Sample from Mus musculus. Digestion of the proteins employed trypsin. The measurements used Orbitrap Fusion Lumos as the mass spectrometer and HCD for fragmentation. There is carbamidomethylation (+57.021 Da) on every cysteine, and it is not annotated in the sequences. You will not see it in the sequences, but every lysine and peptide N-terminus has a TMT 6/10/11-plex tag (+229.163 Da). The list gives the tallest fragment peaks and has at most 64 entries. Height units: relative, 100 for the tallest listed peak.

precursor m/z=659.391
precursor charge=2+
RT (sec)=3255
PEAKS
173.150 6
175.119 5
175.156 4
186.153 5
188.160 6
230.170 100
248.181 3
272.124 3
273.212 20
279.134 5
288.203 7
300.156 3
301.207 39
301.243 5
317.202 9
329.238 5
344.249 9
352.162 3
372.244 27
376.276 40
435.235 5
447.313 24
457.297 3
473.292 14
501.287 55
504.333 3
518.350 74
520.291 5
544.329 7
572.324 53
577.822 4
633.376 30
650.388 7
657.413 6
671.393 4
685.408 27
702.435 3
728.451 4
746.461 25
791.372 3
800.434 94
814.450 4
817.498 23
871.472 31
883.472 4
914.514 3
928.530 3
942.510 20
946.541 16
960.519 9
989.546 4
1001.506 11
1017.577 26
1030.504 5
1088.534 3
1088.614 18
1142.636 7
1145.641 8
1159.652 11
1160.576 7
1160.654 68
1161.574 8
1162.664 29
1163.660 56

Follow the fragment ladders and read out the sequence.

The precursor ion at m/z 659.391 carries charge 2+, so its neutral mass is 1316.767 Da.

y series, read from the C-terminus, starting from water plus a proton (19.018):
y1 376.276: +357.258 = K(+229.16)
y2 447.313: +71.037 = A
y3 518.350: +71.037 = A
y4 633.376: +115.026 = D
y5 746.461: +113.085 = L/I
y6 817.498: +71.037 = A
y7 946.541: +129.043 = E
y8 1017.577: +71.036 = A
From the last y ion to the intact peptide (MH+): 300.20 = A with the terminal +229.16

b series, N-terminal residue first, counted from a proton (1.007):
b1 301.207: +300.200 = A with the terminal +229.16
b2 372.244: +71.037 = A
b3 501.287: +129.043 = E
b4 572.324: +71.037 = A
b5 685.408: +113.084 = L/I
b6 800.434: +115.026 = D
b7 871.472: +71.038 = A
b8 942.510: +71.038 = A
Between the last b ion and the whole peptide (MH+ - H2O): 357.25 = K(+229.16)

AAEALDAAK is the matched peptide, and its calculated mass is 1316.771 Da. The ladders do not distinguish L from I.

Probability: 99%
Fragment ions: 230.17 whole tag | 272.12 internal AEA | 273.21 a1 | 300.16 internal ALD | 301.21 b1 | 344.25 a2 | 372.24 b2 | 376.28 y1 | 447.31 y2 | 473.29 a3 | 501.29 b3 | 518.35 y3 | 544.33 a4 | 572.32 b4 | 633.38 y4 | 650.39 prec-H2O^2 | 657.41 a5 | 685.41 b5 | 728.45 y5-H2O | 746.46 y5 | 800.43 b6 | 817.50 y6 | 871.47 b7 | 914.51 a8 | 928.53 y7-H2O | 942.51 b8 | 946.54 y7 | 1017.58 y8